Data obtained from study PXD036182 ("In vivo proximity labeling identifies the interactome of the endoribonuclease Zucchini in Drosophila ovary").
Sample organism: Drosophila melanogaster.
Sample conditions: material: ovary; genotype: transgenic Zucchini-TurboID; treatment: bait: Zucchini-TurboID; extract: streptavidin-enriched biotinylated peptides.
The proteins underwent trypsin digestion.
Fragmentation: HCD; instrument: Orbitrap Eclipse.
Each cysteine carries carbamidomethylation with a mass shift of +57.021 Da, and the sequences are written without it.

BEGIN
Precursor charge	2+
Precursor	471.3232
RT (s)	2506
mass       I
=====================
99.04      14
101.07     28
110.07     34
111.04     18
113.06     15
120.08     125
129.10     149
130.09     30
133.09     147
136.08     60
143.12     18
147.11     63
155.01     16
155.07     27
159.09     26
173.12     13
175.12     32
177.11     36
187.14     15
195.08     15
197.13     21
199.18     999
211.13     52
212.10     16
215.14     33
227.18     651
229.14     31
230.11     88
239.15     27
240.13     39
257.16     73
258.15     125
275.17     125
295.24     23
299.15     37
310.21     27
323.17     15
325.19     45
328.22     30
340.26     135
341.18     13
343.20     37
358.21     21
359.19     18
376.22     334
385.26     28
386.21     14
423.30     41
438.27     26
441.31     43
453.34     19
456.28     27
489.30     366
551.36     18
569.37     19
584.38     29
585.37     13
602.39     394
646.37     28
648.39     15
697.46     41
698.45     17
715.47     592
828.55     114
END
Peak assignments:
147.11  y1
275.17  y2
376.22  y3
489.30  y4
602.39  y5
715.47  y6
828.55  y7
227.18  b2
340.26  b3
453.34  b4
129.10  y1-H2O
130.09  y1-NH3
257.16  y2-H2O
258.15  y2-NH3
358.21  y3-H2O
359.19  y3-NH3
584.38  y5-H2O
697.46  y6-H2O
199.18  a2
187.14  int LT-CO
197.13  int LT-H2O
212.10  int TQ-H2O
215.14  int LT
230.11  int TQ
310.21  int ILT-H2O
325.19  int LTQ-H2O
328.22  int ILT
343.20  int LTQ
441.31  int IILT
456.28  int ILTQ
101.07  Imm-Q
Possible peptides: {"LLIILTQK": 0.99}
Chemical formula: C45H84N10O11 | Calculated mass: 940.6321 Da | Mass error: -0.3 ppm | Share of listed intensity explained: 82% | Bond coverage: 7 of 7 | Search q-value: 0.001 | Organism: Drosophila melanogaster | Observed mass: 940.632 Da